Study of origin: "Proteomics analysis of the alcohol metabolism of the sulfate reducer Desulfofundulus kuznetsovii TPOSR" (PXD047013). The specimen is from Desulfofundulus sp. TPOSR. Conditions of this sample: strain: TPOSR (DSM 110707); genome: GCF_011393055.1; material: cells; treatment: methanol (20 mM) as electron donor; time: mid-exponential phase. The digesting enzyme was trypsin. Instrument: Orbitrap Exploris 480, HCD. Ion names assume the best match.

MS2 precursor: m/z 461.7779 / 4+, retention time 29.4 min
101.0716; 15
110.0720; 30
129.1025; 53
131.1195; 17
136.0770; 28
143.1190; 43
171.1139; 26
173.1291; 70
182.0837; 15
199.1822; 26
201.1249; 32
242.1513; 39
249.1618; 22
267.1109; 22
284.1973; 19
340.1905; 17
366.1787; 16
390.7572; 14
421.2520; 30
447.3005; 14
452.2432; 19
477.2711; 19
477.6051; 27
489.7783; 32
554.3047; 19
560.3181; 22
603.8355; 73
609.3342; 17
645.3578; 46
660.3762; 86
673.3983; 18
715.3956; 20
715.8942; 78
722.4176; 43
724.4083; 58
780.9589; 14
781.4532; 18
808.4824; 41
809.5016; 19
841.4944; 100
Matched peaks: y5+ (560.3181) | y6+ (673.3983) | y8+ (841.4944) | y8++ (421.2520) | y9++ (489.7783) | y10++ (554.3047) | y11++ (603.8355) | y12++ (660.3762) | y13++ (724.4083) | y14++ (780.9589) | b2+ (171.1139) | b3+ (284.1973) | y1-H2O+ (129.1025) | y13-H2O++ (715.3956) | y13-NH3++ (715.8942) | a2+ (143.1190) | internal IQ (242.1513) | internal EH (267.1109) | internal VEH (366.1787) | immonium Q (101.0716) | immonium H (110.0720)
Putative peptide: LGIIQIVEHPALDAARK
Probability: 0.99
Close rivals: nothing close
Calculated monoisotopic mass: 1843.0680 Da | Mass error: +7.9 ppm | Backbone bonds with an ion: 10 of 16 | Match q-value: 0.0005 | Order not shown by the fragments: L1-G2, P10-A11, D13-K17